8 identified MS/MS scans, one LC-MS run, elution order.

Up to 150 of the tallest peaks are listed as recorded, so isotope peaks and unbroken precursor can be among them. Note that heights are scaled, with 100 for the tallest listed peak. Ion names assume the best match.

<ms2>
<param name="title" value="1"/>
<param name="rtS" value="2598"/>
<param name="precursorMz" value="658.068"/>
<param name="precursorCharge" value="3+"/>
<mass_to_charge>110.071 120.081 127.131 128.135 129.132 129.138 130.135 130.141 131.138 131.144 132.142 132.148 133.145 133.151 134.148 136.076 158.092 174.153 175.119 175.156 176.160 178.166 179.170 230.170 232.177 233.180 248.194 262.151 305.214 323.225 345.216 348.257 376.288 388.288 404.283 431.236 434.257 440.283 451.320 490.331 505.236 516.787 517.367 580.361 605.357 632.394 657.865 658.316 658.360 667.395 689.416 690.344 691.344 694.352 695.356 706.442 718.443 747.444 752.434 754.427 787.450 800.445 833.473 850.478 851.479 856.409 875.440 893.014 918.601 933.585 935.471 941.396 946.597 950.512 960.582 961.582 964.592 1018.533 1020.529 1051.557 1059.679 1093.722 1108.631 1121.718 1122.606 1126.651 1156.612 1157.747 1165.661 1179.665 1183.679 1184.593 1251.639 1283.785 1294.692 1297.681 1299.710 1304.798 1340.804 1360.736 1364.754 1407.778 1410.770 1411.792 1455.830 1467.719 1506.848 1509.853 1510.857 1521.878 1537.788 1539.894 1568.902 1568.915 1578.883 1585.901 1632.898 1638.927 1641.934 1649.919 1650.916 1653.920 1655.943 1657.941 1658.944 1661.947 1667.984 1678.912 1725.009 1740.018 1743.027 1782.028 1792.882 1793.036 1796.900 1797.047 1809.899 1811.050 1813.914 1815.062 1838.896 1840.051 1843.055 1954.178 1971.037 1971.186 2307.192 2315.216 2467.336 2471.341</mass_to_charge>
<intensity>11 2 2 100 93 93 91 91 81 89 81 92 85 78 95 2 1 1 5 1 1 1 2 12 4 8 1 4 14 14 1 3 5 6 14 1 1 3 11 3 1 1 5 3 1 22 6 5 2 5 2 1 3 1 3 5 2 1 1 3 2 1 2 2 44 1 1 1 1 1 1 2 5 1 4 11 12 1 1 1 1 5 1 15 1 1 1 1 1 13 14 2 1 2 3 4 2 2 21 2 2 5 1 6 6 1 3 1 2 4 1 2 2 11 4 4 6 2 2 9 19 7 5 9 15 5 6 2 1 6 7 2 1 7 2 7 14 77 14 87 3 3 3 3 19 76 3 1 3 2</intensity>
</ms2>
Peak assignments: reporter = 127.131, reporter = 128.135, reporter = 129.132, reporter = 129.138, reporter = 130.135, reporter = 130.141, reporter = 131.138, reporter = 131.144, reporter = 132.142, reporter = 132.148, reporter = 133.145, reporter = 133.151, reporter = 134.148, tag ion = 305.214, a1 = 376.288, b1 = 404.283, y1 = 451.320, b2 = 517.367, y2 = 580.361, int DGK(+304.21) = 605.357, b3 = 632.394, y3 = 667.395, b4 = 689.416, int LDGK(+304.21) = 718.443, b9-H2O++ = 752.434, y4 = 754.427, y5-H2O = 833.473, y5 = 851.479, a5 = 1093.722, b5 = 1121.718, y6 = 1283.785, y7 = 1340.804, y8 = 1455.830, b9 = 1521.878, y9 = 1568.915
Suggested sequence: (+304.21)-VLDGK(+304.21)PSSEK(+304.21)
How sure: near certain
Other contenders: none in contention
Share of listed intensity explained: 65%
Species: Rattus norvegicus

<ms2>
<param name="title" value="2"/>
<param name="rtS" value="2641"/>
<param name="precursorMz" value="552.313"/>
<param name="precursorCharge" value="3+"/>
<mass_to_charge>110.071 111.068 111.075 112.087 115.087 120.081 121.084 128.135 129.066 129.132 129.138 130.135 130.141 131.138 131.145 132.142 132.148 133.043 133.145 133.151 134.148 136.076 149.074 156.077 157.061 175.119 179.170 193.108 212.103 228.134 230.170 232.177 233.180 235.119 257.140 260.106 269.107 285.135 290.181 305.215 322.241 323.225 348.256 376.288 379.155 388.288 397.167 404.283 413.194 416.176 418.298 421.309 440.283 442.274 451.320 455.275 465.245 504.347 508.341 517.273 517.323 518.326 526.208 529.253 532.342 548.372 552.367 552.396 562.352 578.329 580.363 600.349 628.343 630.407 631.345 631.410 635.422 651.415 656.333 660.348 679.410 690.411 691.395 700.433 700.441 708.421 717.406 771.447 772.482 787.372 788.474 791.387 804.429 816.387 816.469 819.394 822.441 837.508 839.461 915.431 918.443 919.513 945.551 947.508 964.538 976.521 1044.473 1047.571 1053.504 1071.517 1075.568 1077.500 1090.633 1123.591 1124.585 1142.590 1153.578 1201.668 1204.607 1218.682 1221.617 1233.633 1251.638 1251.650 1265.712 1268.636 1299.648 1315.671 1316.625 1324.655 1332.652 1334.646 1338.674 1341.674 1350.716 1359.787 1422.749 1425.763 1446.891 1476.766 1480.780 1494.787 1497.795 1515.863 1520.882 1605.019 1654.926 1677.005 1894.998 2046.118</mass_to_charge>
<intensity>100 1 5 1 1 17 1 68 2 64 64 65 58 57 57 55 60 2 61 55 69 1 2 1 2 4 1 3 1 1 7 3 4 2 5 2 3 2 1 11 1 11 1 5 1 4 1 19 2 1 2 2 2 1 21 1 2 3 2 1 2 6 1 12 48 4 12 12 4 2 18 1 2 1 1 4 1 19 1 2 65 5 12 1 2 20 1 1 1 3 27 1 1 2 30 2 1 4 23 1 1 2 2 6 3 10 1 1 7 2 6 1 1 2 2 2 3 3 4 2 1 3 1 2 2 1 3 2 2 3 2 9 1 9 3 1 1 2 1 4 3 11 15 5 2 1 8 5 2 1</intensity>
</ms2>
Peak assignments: imm(H) = 110.071, imm(H) isotope = 111.075, imm(F) = 120.081, imm(F) isotope = 121.084, reporter = 128.135, reporter = 129.132, reporter = 129.138, reporter = 130.135, reporter = 130.141, reporter = 131.138, reporter = 131.145, reporter = 132.142, reporter = 132.148, reporter = 133.145, reporter = 133.151, reporter = 134.148, int FH-CO = 257.140, int MQ = 260.106, int HM = 269.107, int FH = 285.135, tag ion = 305.215, a1 = 376.288, int HMQ = 397.167, b1 = 404.283, int QFH = 413.194, int FHM = 416.176, y1 = 451.320, a2 = 504.347, int HMQE = 526.208, b2 = 532.342, y2-H2O = 562.352, y2 = 580.363, a3 = 651.415, b3 = 679.410, y3-H2O = 690.411, y3-NH3 = 691.395, y3 = 708.421, a4 = 788.474, b4 = 816.469, y4-NH3 = 822.441, y4 = 839.461, a5 = 919.513, b5 = 947.508, y5 = 976.521, a6 = 1047.571, b6 = 1075.568, y6 = 1123.591, y6 isotope = 1124.585, b7 = 1204.607, y7-H2O = 1233.633, y7 = 1251.650, p = 1654.926
Suggested sequence: (+304.21)-VQFHMQEK(+304.21)
How sure: near certain
Other contenders: none in contention
Share of listed intensity explained: 82%

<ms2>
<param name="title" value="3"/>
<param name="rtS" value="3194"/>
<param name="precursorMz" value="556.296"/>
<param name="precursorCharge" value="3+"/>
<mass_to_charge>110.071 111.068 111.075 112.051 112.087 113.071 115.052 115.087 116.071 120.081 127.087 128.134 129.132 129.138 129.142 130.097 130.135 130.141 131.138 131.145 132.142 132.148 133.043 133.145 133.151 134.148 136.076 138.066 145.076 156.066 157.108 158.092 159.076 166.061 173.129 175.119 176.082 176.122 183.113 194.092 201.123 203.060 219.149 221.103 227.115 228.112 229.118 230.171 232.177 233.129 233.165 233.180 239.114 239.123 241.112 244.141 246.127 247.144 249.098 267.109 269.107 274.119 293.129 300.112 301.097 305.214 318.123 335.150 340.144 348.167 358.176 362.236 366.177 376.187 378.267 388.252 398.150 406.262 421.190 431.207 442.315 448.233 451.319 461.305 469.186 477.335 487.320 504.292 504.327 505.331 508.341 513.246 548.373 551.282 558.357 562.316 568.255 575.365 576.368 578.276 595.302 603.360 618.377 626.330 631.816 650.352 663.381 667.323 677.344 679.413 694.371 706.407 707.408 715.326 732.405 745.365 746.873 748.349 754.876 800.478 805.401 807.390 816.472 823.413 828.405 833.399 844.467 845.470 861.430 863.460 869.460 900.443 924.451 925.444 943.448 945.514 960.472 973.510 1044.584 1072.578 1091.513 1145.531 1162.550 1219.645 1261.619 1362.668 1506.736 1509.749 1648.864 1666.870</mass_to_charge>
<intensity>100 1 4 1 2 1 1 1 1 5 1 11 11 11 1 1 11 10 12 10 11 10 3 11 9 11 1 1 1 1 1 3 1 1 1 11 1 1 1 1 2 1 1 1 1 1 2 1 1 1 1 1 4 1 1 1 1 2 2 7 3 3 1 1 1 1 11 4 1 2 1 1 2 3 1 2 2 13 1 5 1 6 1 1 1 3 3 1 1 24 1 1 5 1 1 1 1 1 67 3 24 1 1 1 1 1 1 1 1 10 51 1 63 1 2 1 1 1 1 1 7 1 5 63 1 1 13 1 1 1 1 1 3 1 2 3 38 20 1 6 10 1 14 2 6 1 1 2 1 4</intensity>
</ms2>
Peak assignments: imm(H) = 110.071, imm(H) isotope = 111.075, imm(R-NH3) = 112.087, imm(F) = 120.081, reporter = 128.134, reporter = 129.132, reporter = 129.138, reporter = 129.142, reporter = 130.135, reporter = 130.141, reporter = 131.138, reporter = 131.145, reporter = 132.142, reporter = 132.148, imm(C(cam)) = 133.043, reporter = 133.145, reporter = 133.151, reporter = 134.148, y1-H2O = 157.108, y1-NH3 = 158.092, y1 = 175.119, y1 isotope = 176.122, int EV-CO = 201.123, int VF-CO = 219.149, int EV = 229.118, int HE-CO = 239.114, int MH-CO = 241.112, int VF = 247.144, int HE-H2O = 249.098, int HE = 267.109, int MH = 269.107, tag ion = 305.214, y2-NH3 = 318.123, y2 = 335.150, int AMH = 340.144, int HEV-H2O = 348.167, int EVF-H2O = 358.176, int HEV = 366.177, int EVF = 376.187, a1 = 378.267, int MHE = 398.150, b1 = 406.262, int FLC(+57.02) = 421.190, y3-NH3 = 431.207, y3 = 448.233, int AMHE = 469.186, a2 = 477.335, b2-H2O = 487.320, b2 = 505.331, int HEVF = 513.246, a3 = 548.373, b3-H2O = 558.357, b3 = 576.368, y4-NH3 = 578.276, y4 = 595.302, y5-NH3 = 677.344, a4 = 679.413, y5 = 694.371, b4 = 707.408, y6-H2O = 805.401, a5 = 816.472, y6 = 823.413, b5 = 844.467, b5 isotope = 845.470, y7-NH3 = 943.448, a6 = 945.514, y7 = 960.472, b6 = 973.510, a7 = 1044.584, b7 = 1072.578, y8 = 1091.513, y9-NH3 = 1145.531, y9 = 1162.550, b8 = 1219.645, y10 = 1261.619, p = 1666.870
Suggested sequence: (+304.21)-TVAMHEVFLC(+57.02)R
How sure: near certain
Other contenders: none in contention
Share of listed intensity explained: 93%
Species: Rattus norvegicus

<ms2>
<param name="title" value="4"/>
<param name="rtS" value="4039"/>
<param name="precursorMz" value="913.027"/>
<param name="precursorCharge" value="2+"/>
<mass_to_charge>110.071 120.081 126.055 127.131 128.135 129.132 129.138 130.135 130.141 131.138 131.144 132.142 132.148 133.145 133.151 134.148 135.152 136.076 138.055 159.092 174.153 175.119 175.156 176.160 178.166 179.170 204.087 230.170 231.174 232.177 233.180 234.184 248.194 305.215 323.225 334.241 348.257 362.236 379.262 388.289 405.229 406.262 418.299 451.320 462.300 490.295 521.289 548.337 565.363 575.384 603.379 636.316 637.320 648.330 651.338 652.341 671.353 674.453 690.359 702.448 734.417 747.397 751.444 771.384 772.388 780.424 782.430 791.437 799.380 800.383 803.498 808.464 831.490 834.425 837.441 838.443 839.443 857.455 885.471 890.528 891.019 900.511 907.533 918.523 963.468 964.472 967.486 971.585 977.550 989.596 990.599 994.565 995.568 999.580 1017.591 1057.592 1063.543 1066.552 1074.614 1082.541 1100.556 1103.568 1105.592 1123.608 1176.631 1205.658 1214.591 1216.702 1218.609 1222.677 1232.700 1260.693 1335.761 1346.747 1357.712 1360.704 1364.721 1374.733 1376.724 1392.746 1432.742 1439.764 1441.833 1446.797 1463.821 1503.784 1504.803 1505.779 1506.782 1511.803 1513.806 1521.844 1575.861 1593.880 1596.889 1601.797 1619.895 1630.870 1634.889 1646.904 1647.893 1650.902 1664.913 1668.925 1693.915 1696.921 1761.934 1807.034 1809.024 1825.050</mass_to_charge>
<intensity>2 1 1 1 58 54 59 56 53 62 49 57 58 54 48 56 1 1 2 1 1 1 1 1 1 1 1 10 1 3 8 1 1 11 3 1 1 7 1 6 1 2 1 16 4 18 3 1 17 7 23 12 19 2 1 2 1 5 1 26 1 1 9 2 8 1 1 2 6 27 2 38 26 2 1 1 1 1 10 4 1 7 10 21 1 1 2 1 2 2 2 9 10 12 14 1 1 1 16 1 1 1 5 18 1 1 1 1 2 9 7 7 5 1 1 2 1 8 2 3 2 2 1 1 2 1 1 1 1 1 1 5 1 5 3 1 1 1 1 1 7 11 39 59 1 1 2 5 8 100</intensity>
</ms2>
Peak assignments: reporter = 127.131, reporter = 128.135, reporter = 129.132, reporter = 129.138, reporter = 130.135, reporter = 130.141, reporter = 131.138, reporter = 131.144, reporter = 132.142, reporter = 132.148, reporter = 133.145, reporter = 133.151, reporter = 134.148, reporter = 135.152, imm(W) = 159.092, tag ion = 305.215, a1 = 334.241, b1 = 362.236, y1 = 451.320, a2 = 462.300, b2 = 490.295, y2-NH3 = 548.337, y2 = 565.363, a3 = 575.384, b3 = 603.379, a4 = 674.453, b4 = 702.448, y3-NH3 = 734.417, y3 = 751.444, y4-NH3 = 791.437, a5 = 803.498, y4 = 808.464, b5 = 831.490, a6 = 890.528, b6-H2O = 900.511, y5 = 907.533, b6 = 918.523, a7 = 989.596, a7 isotope = 990.599, y6 = 994.565, y6 isotope = 995.568, b7-H2O = 999.580, b7 = 1017.591, b8-NH3 = 1057.592, b8 = 1074.614, y7-H2O = 1105.592, y7 = 1123.608, y8-NH3 = 1205.658, y8 = 1222.677, a9 = 1232.700, b9 = 1260.693, y9 = 1335.761, a10 = 1346.747, b10-NH3 = 1357.712, b10 = 1374.733, y10-NH3 = 1446.797, y10 = 1463.821, p = 1825.050
Suggested sequence: (+304.21)-GQLVESVGWNK(+304.21)
How sure: near certain
Other contenders: none in contention
Share of listed intensity explained: 77%
Species: Rattus norvegicus

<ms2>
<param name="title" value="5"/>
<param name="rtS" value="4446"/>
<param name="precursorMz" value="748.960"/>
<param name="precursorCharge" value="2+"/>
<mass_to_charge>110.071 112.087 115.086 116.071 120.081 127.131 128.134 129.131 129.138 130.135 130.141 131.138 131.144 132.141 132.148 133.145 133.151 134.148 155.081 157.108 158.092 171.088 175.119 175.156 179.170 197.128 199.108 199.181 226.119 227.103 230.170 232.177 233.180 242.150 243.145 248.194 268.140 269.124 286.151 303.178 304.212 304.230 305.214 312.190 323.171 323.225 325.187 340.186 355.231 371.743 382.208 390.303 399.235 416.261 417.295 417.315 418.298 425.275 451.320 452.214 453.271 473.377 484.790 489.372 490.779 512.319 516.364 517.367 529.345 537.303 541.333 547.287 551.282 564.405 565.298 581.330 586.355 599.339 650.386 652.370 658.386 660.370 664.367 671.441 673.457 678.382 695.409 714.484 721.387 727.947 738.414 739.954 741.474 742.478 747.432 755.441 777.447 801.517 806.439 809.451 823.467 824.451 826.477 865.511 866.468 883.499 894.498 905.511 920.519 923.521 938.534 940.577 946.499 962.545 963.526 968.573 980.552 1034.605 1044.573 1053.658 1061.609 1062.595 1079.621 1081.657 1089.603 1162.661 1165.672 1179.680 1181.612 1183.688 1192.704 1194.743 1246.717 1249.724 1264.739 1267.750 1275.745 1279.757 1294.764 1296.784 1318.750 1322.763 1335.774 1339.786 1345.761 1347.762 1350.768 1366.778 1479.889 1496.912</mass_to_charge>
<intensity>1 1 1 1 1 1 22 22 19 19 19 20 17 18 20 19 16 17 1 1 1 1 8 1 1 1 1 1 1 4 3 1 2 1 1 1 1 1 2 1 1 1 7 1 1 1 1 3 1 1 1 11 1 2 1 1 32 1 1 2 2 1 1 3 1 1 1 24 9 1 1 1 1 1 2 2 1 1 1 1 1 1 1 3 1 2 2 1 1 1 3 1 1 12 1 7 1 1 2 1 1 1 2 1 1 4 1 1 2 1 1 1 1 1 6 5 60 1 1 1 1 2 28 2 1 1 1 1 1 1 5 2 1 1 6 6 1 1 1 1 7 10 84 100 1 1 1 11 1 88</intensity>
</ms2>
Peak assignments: imm(R-NH3) = 112.087, reporter = 127.131, reporter = 128.134, reporter = 129.131, reporter = 129.138, reporter = 130.135, reporter = 130.141, reporter = 131.138, reporter = 131.144, reporter = 132.141, reporter = 132.148, reporter = 133.145, reporter = 133.151, reporter = 134.148, y1-H2O = 157.108, y1-NH3 = 158.092, y1 = 175.119, int PGA = 226.119, y2-NH3 = 286.151, y2 = 303.178, tag ion = 305.214, int PGAP = 323.171, int VPGA = 325.187, int PEL = 340.186, int LLQ = 355.231, a1 = 390.303, y3-NH3 = 399.235, y3 = 416.261, b1 = 418.298, int PGAPE = 452.214, int PELL = 453.271, a2 = 489.372, y9++ = 490.779, y4-NH3 = 512.319, b2 = 517.367, y4 = 529.345, int PGAPEL = 565.298, int PELLQ = 581.330, y5 = 658.386, b4 = 671.441, a5 = 714.484, y6-NH3 = 738.414, p-H2O++ = 739.954, b5 = 742.478, y6 = 755.441, y7-NH3 = 809.451, y7 = 826.477, y8-NH3 = 866.468, y8 = 883.499, a7 = 940.577, y9-H2O = 962.545, y9-NH3 = 963.526, b7 = 968.573, y9 = 980.552, a8 = 1053.658, y10-H2O = 1061.609, y10-NH3 = 1062.595, y10 = 1079.621, b8 = 1081.657, b9 = 1194.743, p = 1496.912
Suggested sequence: (+304.21)-IVPGAPELLQR
How sure: near certain
Other contenders: none in contention
Share of listed intensity explained: 67%
Species: Rattus norvegicus

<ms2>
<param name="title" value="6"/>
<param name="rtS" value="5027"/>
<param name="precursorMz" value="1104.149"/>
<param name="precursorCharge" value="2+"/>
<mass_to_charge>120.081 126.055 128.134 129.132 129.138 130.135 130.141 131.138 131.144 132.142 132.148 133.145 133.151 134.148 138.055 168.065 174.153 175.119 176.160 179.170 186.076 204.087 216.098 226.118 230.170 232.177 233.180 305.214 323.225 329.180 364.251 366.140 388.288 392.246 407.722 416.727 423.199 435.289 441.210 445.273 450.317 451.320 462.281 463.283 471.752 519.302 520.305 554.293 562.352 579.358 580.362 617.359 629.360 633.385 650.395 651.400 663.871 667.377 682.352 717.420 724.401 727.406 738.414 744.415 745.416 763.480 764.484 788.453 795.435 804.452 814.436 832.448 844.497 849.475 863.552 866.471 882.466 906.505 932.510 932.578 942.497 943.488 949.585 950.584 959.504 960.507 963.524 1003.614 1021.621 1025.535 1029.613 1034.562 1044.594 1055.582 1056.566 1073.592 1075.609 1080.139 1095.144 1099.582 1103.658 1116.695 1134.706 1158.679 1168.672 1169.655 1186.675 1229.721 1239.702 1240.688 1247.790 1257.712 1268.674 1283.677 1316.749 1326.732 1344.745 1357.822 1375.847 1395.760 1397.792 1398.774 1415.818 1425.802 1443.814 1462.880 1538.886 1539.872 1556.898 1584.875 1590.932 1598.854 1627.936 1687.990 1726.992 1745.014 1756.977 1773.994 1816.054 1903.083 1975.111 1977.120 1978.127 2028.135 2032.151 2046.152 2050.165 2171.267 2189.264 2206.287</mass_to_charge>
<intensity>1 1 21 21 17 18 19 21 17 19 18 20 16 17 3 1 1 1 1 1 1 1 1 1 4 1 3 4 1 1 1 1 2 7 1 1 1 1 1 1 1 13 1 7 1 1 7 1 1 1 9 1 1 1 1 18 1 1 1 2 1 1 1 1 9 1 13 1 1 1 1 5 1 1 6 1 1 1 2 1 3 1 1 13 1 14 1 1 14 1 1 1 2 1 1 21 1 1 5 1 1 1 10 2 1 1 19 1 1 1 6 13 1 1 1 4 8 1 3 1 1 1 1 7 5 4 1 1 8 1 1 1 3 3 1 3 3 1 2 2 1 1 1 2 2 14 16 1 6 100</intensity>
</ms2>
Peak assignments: reporter = 128.134, reporter = 129.132, reporter = 129.138, reporter = 130.135, reporter = 130.141, reporter = 131.138, reporter = 131.144, reporter = 132.142, reporter = 132.148, reporter = 133.145, reporter = 133.151, reporter = 134.148, int QS = 216.098, int PQ = 226.118, tag ion = 305.214, int SQL = 329.180, a1 = 364.251, b1 = 392.246, a2 = 435.289, int PQSQ = 441.210, b2-H2O = 445.273, y1 = 451.320, b2 = 463.283, b3 = 520.305, int PQSQL = 554.293, y2-H2O = 562.352, y2 = 580.362, b4 = 617.359, y3-H2O = 633.385, y3 = 651.400, int PQSQLL = 667.377, a5 = 717.420, b5-H2O = 727.406, b5 = 745.416, y4 = 764.484, a6 = 804.452, b6-H2O = 814.436, b6 = 832.448, y13++ = 844.497, y5 = 863.552, a7 = 932.510, y6-H2O = 932.578, b7-H2O = 942.497, b7-NH3 = 943.488, y6 = 950.584, b7 = 960.507, y7-H2O = 1003.614, y7 = 1021.621, b8-H2O = 1055.582, b8-NH3 = 1056.566, b8 = 1073.592, p-H2O++ = 1095.144, y8-H2O = 1116.695, y8 = 1134.706, a9 = 1158.679, b9-H2O = 1168.672, b9-NH3 = 1169.655, b9 = 1186.675, a10 = 1229.721, b10-H2O = 1239.702, b10-NH3 = 1240.688, y9 = 1247.790, b10 = 1257.712, a11 = 1316.749, b11-H2O = 1326.732, b11 = 1344.745, y10 = 1375.847, a12 = 1415.818, b12-H2O = 1425.802, b12 = 1443.814, y11 = 1462.880, b13-H2O = 1538.886, b13-NH3 = 1539.872, b13 = 1556.898, y12 = 1590.932, b14 = 1627.936, y13 = 1687.990, y14-H2O = 1726.992, y14 = 1745.014, b15 = 1756.977, y15 = 1816.054
Suggested sequence: (+304.21)-SAGPQSQLLASVIAEK(+304.21)
How sure: near certain
Other contenders: none in contention
Share of listed intensity explained: 73%
Species: Rattus norvegicus

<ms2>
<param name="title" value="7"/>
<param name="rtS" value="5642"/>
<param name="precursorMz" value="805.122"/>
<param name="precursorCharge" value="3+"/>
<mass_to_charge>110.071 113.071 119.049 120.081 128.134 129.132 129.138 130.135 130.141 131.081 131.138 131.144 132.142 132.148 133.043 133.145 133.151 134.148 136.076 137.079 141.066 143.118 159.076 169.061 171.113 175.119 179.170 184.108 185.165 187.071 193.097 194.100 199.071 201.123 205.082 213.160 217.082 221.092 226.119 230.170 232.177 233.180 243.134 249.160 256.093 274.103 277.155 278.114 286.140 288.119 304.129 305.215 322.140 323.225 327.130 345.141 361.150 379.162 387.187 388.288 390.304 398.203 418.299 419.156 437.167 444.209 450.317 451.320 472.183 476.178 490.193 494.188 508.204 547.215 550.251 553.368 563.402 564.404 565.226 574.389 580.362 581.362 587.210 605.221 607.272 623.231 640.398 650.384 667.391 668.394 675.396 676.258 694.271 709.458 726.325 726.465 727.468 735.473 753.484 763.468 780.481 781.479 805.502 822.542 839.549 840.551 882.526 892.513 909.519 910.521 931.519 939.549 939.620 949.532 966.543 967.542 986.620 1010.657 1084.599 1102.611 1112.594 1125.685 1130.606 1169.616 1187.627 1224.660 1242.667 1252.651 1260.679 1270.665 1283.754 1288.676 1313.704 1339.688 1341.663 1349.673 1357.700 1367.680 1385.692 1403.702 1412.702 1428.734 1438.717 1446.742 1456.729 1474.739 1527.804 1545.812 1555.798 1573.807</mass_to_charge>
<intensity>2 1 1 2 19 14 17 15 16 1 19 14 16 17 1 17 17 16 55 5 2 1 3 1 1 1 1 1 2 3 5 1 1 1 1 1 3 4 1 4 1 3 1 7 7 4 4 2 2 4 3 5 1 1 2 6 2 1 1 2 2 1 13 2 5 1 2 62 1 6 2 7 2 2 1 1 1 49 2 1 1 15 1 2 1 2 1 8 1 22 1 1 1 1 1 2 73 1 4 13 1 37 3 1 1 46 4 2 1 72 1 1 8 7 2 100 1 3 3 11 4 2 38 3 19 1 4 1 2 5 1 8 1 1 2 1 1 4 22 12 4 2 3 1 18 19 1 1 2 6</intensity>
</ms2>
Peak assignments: reporter = 128.134, reporter = 129.132, reporter = 129.138, reporter = 130.135, reporter = 130.141, int GT-CO = 131.081, reporter = 131.138, reporter = 131.144, reporter = 132.142, reporter = 132.148, reporter = 133.145, reporter = 133.151, reporter = 134.148, imm(Y) = 136.076, imm(Y) isotope = 137.079, int GT-H2O = 141.066, int AV-CO = 143.118, int GT = 159.076, int EG-H2O = 169.061, int AV = 171.113, int VI-CO = 185.165, int EG = 187.071, int GY-CO = 193.097, int GY-CO isotope = 194.100, int TD-H2O = 199.071, int SL = 201.123, int VI = 213.160, int TD = 217.082, int GY = 221.092, int LE = 243.134, int IY-CO = 249.160, int GTD-H2O = 256.093, int GTD = 274.103, int IY = 277.155, int GYG = 278.114, int DAV = 286.140, int TDA = 288.119, int YGT-H2O = 304.129, tag ion = 305.215, int YGT = 322.140, int GTDA = 345.141, int GYGT = 379.162, int SLEG = 387.187, a1 = 390.304, b1 = 418.299, int YGTD = 437.167, y1 = 451.320, a2 = 553.368, y2 = 564.404, b2 = 581.362, a3 = 640.398, b3-H2O = 650.384, b3 = 668.394, y3-H2O = 709.458, y3 = 727.468, a4 = 753.484, b4-H2O = 763.468, b4 = 781.479, y4-H2O = 822.542, y4 = 840.551, a5 = 882.526, b5-H2O = 892.513, b5 = 910.521, a6 = 939.549, y5 = 939.620, b6-H2O = 949.532, b6 = 967.542, y6 = 1010.657, a7 = 1102.611, b7-H2O = 1112.594, y7 = 1125.685, b7 = 1130.606, b8-H2O = 1169.616, b8 = 1187.627, a9 = 1260.679, b9-H2O = 1270.665, y9 = 1283.754, b9 = 1288.676, b10-H2O = 1385.692, b10 = 1403.702, a11 = 1446.742, b11-H2O = 1456.729, b11 = 1474.739, a12 = 1545.812, b12-H2O = 1555.798, b12 = 1573.807
Suggested sequence: (+304.21)-LYSLEGYGTDAVIYIK(+304.21)
How sure: near certain
Other contenders: none in contention
Share of listed intensity explained: 91%
Species: Rattus norvegicus

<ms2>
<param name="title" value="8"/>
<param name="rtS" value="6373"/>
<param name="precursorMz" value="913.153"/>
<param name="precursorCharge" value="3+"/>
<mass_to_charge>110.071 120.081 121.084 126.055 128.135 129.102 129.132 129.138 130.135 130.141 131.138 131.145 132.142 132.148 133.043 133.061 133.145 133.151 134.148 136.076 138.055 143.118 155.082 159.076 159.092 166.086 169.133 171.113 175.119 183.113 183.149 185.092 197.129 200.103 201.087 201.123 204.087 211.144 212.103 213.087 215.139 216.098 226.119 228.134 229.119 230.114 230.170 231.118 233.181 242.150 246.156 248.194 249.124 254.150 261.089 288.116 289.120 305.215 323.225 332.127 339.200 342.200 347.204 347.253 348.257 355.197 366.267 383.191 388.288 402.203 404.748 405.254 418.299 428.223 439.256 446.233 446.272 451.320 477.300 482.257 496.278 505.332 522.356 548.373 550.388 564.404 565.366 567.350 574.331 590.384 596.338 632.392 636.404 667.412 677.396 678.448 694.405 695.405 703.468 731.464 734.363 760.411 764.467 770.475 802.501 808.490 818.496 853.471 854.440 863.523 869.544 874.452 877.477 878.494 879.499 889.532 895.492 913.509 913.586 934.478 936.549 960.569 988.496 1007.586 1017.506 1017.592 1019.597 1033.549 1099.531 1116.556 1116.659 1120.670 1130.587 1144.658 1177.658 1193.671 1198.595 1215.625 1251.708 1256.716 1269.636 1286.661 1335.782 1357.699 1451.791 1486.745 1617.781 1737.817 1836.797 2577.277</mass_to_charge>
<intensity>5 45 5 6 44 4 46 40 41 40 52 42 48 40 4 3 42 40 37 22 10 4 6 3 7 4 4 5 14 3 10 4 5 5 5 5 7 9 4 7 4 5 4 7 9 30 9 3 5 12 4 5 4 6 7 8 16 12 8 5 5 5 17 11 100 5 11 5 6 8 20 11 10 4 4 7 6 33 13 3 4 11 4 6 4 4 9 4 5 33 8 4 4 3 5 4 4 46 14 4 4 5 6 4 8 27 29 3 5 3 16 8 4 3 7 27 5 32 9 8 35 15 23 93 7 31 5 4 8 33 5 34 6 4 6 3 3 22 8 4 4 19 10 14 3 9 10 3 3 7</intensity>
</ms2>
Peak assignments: imm(F) = 120.081, imm(F) isotope = 121.084, reporter = 128.135, reporter = 129.132, reporter = 129.138, reporter = 130.135, reporter = 130.141, reporter = 131.138, reporter = 131.145, reporter = 132.142, reporter = 132.148, reporter = 133.145, reporter = 133.151, reporter = 134.148, imm(W) = 159.092, y1 = 175.119, int AAV = 242.150, y2 = 246.156, tag ion = 305.215, int MEA = 332.127, y3 = 347.204, y4 = 446.272, y5 = 574.331, b3 = 596.338, a4 = 667.412, b4-H2O = 677.396, b4 = 695.405, y6 = 760.411, b5 = 808.490, y7 = 874.452, b6 = 936.549, y8 = 988.496, b7 = 1007.586, y9-NH3 = 1099.531, y9 = 1116.556, b8 = 1120.670, y10-NH3 = 1198.595, y10 = 1215.625, b9 = 1251.708, y11-NH3 = 1269.636, y11 = 1286.661, y12 = 1357.699, b11 = 1451.791, y13 = 1486.745, y14 = 1617.781
Suggested sequence: (+304.21)-GFSVLQAIMEAAVQNNWQVTAR
How sure: near certain
Other contenders: none in contention
Share of listed intensity explained: 53%
Species: Rattus norvegicus

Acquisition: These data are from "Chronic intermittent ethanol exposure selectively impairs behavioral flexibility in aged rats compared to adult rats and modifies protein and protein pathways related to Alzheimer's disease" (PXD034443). Origin (species): Rattus norvegicus. Experimental condition: material: hippocampus; time: aged (70 weeks old at start); tmt mix: ethanol gavage and water gavage rats; fraction: 9. The proteins underwent trypsin digestion. Tandem mass spectra were obtained on Q Exactive HF.